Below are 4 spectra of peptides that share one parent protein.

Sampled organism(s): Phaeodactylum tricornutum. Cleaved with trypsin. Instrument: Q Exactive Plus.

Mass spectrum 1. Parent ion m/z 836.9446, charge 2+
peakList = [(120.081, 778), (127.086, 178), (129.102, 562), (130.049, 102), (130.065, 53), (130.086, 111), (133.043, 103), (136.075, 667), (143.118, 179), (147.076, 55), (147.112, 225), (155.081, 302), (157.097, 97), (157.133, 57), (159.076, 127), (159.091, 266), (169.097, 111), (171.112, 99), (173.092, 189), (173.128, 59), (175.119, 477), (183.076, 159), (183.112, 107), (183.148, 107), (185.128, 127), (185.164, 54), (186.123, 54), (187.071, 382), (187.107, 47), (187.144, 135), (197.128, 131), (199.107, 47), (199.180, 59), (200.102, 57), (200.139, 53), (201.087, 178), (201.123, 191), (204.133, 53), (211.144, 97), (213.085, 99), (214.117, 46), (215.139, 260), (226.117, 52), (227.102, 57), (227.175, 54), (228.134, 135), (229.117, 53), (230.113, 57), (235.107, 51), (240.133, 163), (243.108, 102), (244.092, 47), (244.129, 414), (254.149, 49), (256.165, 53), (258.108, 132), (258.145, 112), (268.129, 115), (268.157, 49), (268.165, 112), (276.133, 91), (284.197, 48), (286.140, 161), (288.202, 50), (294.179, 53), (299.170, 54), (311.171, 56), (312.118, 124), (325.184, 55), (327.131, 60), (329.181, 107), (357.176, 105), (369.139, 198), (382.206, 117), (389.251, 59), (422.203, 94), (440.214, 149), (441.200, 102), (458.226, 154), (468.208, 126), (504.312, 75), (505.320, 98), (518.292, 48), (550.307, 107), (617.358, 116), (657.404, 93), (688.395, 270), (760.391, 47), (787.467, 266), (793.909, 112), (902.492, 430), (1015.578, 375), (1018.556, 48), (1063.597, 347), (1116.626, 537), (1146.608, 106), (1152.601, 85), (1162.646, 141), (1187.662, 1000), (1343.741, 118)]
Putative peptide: EAEGVATIDVAVETLR [99%]
Peak labels: a(2) = 173.092, y(1) = 175.119, b(2)-H2O = 183.076, b(2) = 201.087, internal-GVA = 228.134, internal-AEG = 258.108, internal-EGV-H2O = 268.129, internal-EGV = 286.140, y(2) = 288.202, b(3)-H2O = 312.118, internal-GVAT = 329.181, internal-AEGV = 357.176, b(4)-H2O = 369.139, y(3) = 389.251, b(5)-H2O = 468.208, y(4) = 518.292, y(10)-NH3++ = 550.307, y(5) = 617.358, y(6) = 688.395, y(7) = 787.467, y(8) = 902.492, y(9) = 1015.578, y(10) = 1116.626, y(11) = 1187.662, y(13) = 1343.741

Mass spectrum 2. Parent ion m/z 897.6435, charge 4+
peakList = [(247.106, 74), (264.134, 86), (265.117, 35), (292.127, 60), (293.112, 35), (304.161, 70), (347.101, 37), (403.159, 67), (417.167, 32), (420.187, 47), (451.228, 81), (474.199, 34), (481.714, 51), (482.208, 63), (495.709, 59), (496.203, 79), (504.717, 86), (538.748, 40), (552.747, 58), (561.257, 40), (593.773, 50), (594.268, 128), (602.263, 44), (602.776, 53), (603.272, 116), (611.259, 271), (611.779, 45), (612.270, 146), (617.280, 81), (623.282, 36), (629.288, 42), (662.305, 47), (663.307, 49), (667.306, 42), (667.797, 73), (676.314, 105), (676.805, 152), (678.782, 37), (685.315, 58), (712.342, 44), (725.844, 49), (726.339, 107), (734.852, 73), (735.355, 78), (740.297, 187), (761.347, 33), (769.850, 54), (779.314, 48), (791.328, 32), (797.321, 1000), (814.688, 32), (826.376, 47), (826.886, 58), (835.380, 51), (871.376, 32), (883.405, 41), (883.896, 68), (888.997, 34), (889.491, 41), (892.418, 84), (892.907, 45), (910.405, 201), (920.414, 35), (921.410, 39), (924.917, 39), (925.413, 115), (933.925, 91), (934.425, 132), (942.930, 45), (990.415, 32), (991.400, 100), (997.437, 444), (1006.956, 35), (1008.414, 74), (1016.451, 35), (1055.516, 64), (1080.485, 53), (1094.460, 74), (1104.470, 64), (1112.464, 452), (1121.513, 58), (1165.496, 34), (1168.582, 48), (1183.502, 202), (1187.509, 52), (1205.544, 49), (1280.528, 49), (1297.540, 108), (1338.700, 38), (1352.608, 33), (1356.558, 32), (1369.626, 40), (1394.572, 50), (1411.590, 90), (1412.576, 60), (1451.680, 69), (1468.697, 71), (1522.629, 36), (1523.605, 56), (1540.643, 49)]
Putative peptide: QYQAEHGGHITFVSNNTYENNADSLGEC[Carbamidomethyl]FER [99%]
Peak labels: internal-TY-H2O = 247.106, a(2) = 264.134, internal-TY = 265.117, b(2) = 292.127, internal-YE = 293.112, y(2) = 304.161, internal-GEC[Carbamidomethyl] = 347.101, b(3)-NH3 = 403.159, b(3) = 420.187, y(3) = 451.228, b(4)-NH3 = 474.199, b(9)-H2O++ = 495.709, b(9)-NH3++ = 496.203, b(9)++ = 504.717, b(10)-NH3++ = 552.747, b(10)++ = 561.257, b(5)-H2O = 602.263, b(11)-H2O++ = 602.776, b(11)-NH3++ = 603.272, y(4) = 611.259, b(11)++ = 611.779, b(12)-H2O++ = 676.314, b(12)-NH3++ = 676.805, b(12)++ = 685.315, b(13)-H2O++ = 725.844, b(13)++ = 734.852, b(13)++ 13C = 735.355, y(5) = 740.297, b(14)-NH3++ = 769.850, y(6)-H2O = 779.314, y(6) = 797.321, b(15)-H2O++ = 826.376, b(15)-NH3++ = 826.886, b(15)++ = 835.380, b(8) = 871.376, b(16)-H2O++ = 883.405, b(16)-NH3++ = 883.896, b(16)++ = 892.418, y(7) = 910.405, y(24)+++ = 925.413, b(17)-H2O++ = 933.925, b(17)-NH3++ = 934.425, b(17)++ = 942.930, b(9)-H2O = 990.415, b(9)-NH3 = 991.400, y(8) = 997.437, b(9) = 1008.414, b(19)-NH3++ = 1080.485, y(9)-H2O = 1094.460, b(10)-NH3 = 1104.470, y(9) = 1112.464, b(10) = 1121.513, y(10)-H2O = 1165.496, y(10) = 1183.502, b(11)-NH3 = 1205.544, y(11)-NH3 = 1280.528, y(11) = 1297.540, b(12)-NH3 = 1352.608, b(12) = 1369.626, y(12)-NH3 = 1394.572, y(12) = 1411.590, b(13)-NH3 = 1451.680, b(13) = 1468.697, y(13)-H2O = 1522.629, y(13)-NH3 = 1523.605, y(13) = 1540.643

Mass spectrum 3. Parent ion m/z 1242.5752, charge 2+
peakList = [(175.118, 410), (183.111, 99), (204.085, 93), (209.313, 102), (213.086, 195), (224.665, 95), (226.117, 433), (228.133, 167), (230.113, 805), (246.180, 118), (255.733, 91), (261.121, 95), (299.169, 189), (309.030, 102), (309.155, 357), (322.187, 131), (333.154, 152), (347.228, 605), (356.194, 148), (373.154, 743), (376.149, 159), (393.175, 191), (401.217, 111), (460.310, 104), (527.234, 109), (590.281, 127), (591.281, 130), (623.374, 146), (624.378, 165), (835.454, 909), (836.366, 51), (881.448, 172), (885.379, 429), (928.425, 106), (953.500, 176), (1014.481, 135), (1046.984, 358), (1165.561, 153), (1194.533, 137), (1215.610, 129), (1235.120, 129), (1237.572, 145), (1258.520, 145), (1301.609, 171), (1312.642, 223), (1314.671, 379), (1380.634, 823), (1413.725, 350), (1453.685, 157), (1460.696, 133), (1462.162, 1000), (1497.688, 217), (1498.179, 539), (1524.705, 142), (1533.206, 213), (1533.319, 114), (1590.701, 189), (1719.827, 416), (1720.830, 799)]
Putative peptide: TQYPGAM[Oxidation]PYFFSQDPDYITVK [99%]
Peak labels: b(2)-NH3 = 213.086, internal-PGA = 226.117, b(2) = 230.113, y(2) = 246.180, y(3) = 347.228, internal-PGAM[Oxidation] = 373.154, b(3)-NH3 = 376.149, b(3) = 393.175, y(4) = 460.310, internal-PDYIT = 590.281, y(5) = 623.374, y(7) = 835.454, y(10) = 1165.561, y(11) = 1312.642, y(14) = 1719.827, y(14) 13C = 1720.830

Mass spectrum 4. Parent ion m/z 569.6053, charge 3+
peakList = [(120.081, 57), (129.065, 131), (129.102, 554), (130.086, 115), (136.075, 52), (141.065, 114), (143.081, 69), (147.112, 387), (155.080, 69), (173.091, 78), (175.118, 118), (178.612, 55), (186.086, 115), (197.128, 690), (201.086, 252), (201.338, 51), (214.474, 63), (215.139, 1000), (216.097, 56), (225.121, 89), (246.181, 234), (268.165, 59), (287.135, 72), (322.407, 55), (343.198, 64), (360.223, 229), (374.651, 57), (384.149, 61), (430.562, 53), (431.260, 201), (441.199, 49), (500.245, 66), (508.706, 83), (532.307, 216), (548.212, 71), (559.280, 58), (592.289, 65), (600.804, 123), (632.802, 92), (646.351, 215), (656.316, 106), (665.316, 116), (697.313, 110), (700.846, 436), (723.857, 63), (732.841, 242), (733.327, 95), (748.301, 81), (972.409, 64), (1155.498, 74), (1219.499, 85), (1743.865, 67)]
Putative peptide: ELAEM[Oxidation]RDEANTANVK [99%]
Peak labels: y(1)-H2O = 129.102, y(1)-NH3 = 130.086, y(1) = 147.112, internal-TA-H2O = 155.080, internal-TA = 173.091, internal-AN = 186.086, internal-AE = 201.086, a(2) = 215.139, internal-NT = 216.097, b(2)-H2O = 225.121, y(2) = 246.181, internal-ANT = 287.135, y(3)-NH3 = 343.198, y(3) = 360.223, y(4) = 431.260, y(5) = 532.307, internal-EM[Oxidation]RD = 548.212, y(10)++ = 559.280, y(11)-CH4SO++ = 600.804, y(11)++ = 632.802, y(6) = 646.351, y(13)++ = 732.841, b(8)-H2O = 972.409

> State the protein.
Uncharacterized protein (PTTT1_LOCUS47237, A0A8J9TLQ0).

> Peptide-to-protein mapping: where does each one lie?
ELAEMRDEANTANVK (18-32), QYQAEHGGHITFVSNNTYENNADSLGECFER (50-80), TQYPGAMPYFFSQDPDYITVK (191-211), EAEGVATIDVAVETLR (223-238).

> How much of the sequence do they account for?
Residues covered: 83; residues in the protein: 252; coverage: 33%.